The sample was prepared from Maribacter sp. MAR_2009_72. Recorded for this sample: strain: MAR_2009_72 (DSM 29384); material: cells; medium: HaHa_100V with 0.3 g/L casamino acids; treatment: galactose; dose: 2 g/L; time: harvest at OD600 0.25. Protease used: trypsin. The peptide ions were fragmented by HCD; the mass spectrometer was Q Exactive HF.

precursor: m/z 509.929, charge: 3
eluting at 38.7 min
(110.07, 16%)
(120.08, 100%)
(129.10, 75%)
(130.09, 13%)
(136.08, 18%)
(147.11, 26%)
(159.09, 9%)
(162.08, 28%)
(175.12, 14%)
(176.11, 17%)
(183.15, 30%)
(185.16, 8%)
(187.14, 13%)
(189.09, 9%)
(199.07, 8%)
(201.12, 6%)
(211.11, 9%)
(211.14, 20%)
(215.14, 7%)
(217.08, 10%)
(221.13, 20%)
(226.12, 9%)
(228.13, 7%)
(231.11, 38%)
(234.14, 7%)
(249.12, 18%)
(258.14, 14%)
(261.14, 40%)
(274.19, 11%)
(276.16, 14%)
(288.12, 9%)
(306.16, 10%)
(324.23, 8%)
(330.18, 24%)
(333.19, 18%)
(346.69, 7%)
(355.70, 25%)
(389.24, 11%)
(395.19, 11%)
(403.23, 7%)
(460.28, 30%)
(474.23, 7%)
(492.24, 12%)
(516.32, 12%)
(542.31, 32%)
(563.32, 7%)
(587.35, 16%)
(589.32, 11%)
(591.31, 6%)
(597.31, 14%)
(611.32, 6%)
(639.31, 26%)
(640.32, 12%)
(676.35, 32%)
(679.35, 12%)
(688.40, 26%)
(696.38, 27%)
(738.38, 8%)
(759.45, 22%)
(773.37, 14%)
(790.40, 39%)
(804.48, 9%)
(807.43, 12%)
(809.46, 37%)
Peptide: FTKDFVNSEALEK (firm)
Modifications: none; Calculated mass: 1526.7617 Da; Bond coverage: 10 of 12; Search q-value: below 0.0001; Protein: Aminomethyltransferase (gcvT, A0ABU7IXM6); Location: 261-273; Precursor neutral mass: 1526.765 Da; Order not shown by the fragments: F1-T2, K3-D4
Matched peaks:
(110.07, 16%) "unassigned"
(120.08, 100%) "imm. F"
(129.10, 75%) "y1-H2O"
(130.09, 13%) "y1-NH3"
(136.08, 18%) "unassigned"
(147.11, 26%) "y1"
(159.09, 9%) "unassigned"
(162.08, 28%) "unassigned"
(175.12, 14%) "unassigned"
(176.11, 17%) "unassigned"
(183.15, 30%) "unassigned"
(185.16, 8%) "unassigned"
(187.14, 13%) "unassigned"
(189.09, 9%) "unassigned"
(199.07, 8%) "unassigned"
(201.12, 6%) "unassigned"
(211.11, 9%) "unassigned"
(211.14, 20%) "unassigned"
(215.14, 7%) "unassigned"
(217.08, 10%) "unassigned"
(221.13, 20%) "a2"
(226.12, 9%) "unassigned"
(228.13, 7%) "unassigned"
(231.11, 38%) "b2-H2O"
(234.14, 7%) "unassigned"
(249.12, 18%) "b2"
(258.14, 14%) "y2-H2O"
(261.14, 40%) "unassigned"
(274.19, 11%) "unassigned"
(276.16, 14%) "y2"
(288.12, 9%) "int SEA"
(306.16, 10%) "unassigned"
(324.23, 8%) "unassigned"
(330.18, 24%) "unassigned"
(333.19, 18%) "unassigned"
(346.69, 7%) "unassigned"
(355.70, 25%) "unassigned"
(389.24, 11%) "y3"
(395.19, 11%) "unassigned"
(403.23, 7%) "unassigned"
(460.28, 30%) "y4"
(474.23, 7%) "b4-H2O"
(492.24, 12%) "b4"
(516.32, 12%) "unassigned"
(542.31, 32%) "unassigned"
(563.32, 7%) "unassigned"
(587.35, 16%) "unassigned"
(589.32, 11%) "y5"
(591.31, 6%) "unassigned"
(597.31, 14%) "unassigned"
(611.32, 6%) "a5"
(639.31, 26%) "b5"
(640.32, 12%) "y11++"
(676.35, 32%) "y6"
(679.35, 12%) "unassigned"
(688.40, 26%) "unassigned"
(696.38, 27%) "unassigned"
(738.38, 8%) "b6"
(759.45, 22%) "unassigned"
(773.37, 14%) "y7-NH3"
(790.40, 39%) "y7"
(804.48, 9%) "unassigned"
(807.43, 12%) "unassigned"
(809.46, 37%) "unassigned"